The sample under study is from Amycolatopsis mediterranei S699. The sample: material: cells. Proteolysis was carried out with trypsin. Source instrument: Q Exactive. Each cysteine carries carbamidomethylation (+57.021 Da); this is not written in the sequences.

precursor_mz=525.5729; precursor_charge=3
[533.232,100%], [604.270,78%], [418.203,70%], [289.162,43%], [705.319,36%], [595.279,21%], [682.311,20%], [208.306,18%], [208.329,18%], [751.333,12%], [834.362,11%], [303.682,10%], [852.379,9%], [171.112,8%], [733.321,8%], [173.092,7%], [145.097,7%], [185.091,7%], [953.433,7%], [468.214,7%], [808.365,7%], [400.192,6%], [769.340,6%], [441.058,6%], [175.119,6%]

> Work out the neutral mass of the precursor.
It is 1573.697 Da, since (m/z − 1.00728) × 3 gives that value.

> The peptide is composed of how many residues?
16 residues in total.

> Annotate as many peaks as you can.
ion	m/z
y1	175.119
y3	289.162
y4	418.203
y5	533.232
y6	604.270
y7	705.319
b2	171.112
b6	595.279
b7	682.311
b8	769.340
y4-H2O	400.192
b8-H2O	751.333
b9-H2O	852.379
b10-H2O	953.433
int TA-CO	145.097
int TA	173.092

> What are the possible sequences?
* VAEHGTSSTTADEGGR (confident)

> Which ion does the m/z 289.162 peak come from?
The peak at m/z 289.162 comes from y3, that is, the last 3 residues (GGR), charge 1+.

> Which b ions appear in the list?
b2, b6, b7 and b8.

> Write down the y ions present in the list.
y1, y3, y4, y5, y6 and y7.

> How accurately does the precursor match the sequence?
We calculate m/z 525.5729, so the error is 0.0 ppm.